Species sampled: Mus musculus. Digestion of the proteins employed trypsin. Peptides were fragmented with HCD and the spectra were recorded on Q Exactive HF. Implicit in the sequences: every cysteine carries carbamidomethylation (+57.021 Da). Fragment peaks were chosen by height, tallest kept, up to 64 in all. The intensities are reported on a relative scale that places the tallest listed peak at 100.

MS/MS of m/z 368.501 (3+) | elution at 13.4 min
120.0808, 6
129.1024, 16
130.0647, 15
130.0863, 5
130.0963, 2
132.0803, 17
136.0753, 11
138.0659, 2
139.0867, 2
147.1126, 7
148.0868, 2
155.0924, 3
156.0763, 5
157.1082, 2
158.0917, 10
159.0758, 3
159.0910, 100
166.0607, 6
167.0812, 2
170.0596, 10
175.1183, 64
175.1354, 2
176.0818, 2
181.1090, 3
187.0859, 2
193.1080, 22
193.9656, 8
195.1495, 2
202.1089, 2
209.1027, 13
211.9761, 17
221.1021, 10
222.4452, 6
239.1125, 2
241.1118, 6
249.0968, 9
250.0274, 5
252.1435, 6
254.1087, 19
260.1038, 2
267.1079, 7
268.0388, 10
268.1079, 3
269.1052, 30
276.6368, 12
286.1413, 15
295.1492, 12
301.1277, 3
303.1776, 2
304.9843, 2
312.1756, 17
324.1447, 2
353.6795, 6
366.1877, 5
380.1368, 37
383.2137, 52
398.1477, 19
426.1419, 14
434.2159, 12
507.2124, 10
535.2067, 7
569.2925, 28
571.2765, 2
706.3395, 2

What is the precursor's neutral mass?
It is 1102.481 Da, since (m/z − 1.00728) × 3 gives that value.

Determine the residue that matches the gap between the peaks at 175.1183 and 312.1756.
With a residue mass of 137.0589, histidine (H) matches the gap of 137.0573.

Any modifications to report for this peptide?
No, nothing to report.

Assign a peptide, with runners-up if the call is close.
HMEHWAHR, 99%

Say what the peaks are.
| m/z | ion |
|---|---|
| 157.1082 | y1-H2O+ |
| 158.0917 | y1-NH3+ |
| 159.0910 | imm. W |
| 175.1183 | y1+ |
| 181.1090 | AH-CO internal |
| 209.1027 | AH internal |
| 239.1125 | EH-CO internal |
| 241.1118 | a2+ |
| 249.0968 | EH-H2O internal |
| 267.1079 | EH internal |
| 268.1079 | b4++ |
| 269.1052 | b2+ |
| 276.6368 | y4-NH3++ |
| 295.1492 | y2-NH3+ |
| 312.1756 | y2+ |
| 324.1447 | HW internal |
| 353.6795 | y5++ |
| 366.1877 | y3-NH3+ |
| 380.1368 | b3-H2O+ |
| 383.2137 | y3+ |
| 398.1477 | b3+ |
| 507.2124 | a4+ |
| 535.2067 | b4+ |
| 569.2925 | y4+ |

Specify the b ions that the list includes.
b2, b3 and b4.

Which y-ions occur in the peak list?
y1, y2, y3, y4 and y5.

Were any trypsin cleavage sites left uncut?
Zero missed sites.

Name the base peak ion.
Peak at m/z 159.0910, assigned imm. W: the immonium ion of tryptophan.